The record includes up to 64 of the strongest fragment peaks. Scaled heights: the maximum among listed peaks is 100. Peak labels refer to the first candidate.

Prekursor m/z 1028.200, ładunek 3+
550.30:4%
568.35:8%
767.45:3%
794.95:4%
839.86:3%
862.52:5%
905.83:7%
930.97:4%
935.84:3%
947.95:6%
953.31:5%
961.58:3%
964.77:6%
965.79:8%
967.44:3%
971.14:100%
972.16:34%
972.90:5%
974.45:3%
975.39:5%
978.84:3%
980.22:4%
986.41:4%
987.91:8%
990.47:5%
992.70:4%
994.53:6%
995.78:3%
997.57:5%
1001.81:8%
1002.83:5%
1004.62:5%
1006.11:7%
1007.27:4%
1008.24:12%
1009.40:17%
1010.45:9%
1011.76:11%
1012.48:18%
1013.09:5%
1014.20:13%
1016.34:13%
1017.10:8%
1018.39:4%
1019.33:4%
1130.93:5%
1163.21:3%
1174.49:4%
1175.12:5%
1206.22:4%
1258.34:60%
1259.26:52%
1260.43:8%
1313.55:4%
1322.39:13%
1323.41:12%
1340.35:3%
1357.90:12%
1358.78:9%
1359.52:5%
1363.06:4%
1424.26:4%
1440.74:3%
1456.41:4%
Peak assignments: y25^2 = 1258.34; y26^2 = 1322.39; y27^2 = 1357.90; y29^3 = 971.14; b6 = 568.35; b17^2 = 794.95; y7-H2O = 767.45; y9-NH3 = 1009.40; b6-H2O = 550.30; y9-NH3 isotope = 1010.45
Likeliest peptide: ATPVAQPASTTNAVAAHPENAGLQPHVAAYK
Confidence: likely
Measured neutral mass: 3081.578 Da

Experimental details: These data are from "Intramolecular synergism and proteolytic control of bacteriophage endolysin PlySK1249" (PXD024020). Organisms in this study: Streptococcus agalactiae FSL S3-026 and Streptococcus dysgalactiae subsp. equisimilis SK1249. Enzymatic digestion was performed using trypsin. MS2 resolution: low (0.5 m/z tolerance).